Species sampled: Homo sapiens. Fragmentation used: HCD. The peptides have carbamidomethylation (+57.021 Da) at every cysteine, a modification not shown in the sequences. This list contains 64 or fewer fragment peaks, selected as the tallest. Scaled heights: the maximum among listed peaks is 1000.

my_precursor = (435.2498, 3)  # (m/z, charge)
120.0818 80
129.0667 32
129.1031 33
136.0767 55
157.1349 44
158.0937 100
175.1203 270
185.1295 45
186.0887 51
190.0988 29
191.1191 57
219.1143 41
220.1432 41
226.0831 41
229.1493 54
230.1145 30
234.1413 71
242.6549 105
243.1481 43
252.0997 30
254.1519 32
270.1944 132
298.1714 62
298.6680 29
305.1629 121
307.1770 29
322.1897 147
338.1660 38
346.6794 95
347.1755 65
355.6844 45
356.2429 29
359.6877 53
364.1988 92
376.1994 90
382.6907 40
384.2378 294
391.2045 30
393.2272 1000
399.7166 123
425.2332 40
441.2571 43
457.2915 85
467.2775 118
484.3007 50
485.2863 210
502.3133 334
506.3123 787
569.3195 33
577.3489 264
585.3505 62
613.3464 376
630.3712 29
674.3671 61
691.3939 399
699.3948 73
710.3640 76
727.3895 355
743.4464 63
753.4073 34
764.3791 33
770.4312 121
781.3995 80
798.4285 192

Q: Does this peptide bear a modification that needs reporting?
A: None to report.

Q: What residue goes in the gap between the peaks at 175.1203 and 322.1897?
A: Spacing 147.0694 -> phenylalanine (F), residue mass 147.0684.

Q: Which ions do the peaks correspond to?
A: 120.08 F immonium, 157.13 int. AI-CO, 158.09 y_1-NH3, 175.12 y_1, 185.13 int. AI, 186.09 int. NA, 191.12 int. AF-CO, 219.11 int. AF, 230.11 int. TQ, 234.14 b_4-H2O++, 243.15 b_4++, 270.19 b_2, 298.17 b_5-H2O++, 305.16 y_2-NH3, 307.18 b_5++, 322.19 y_2, 355.68 b_6-NH3++, 356.24 a_3, 364.20 b_6++, 376.20 y_3-NH3, 384.24 b_3, 391.20 b_7-NH3++, 393.23 y_3, 399.72 b_7++, 457.29 a_4, 467.28 b_4-H2O, 485.29 b_4, 506.31 y_4, 577.35 y_5, 585.35 a_5, 613.35 b_5, 674.37 y_6-NH3, 691.39 y_6, 699.39 a_6, 710.36 b_6-NH3, 727.39 b_6, 770.43 a_7, 781.40 b_7-NH3, 798.43 b_7

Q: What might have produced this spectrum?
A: RLNTQNAIAFR
Certainty: confident

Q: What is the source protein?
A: Acetylcholinesterase collagenic tail peptide (COLQ, Q9Y215), residues 330 to 340.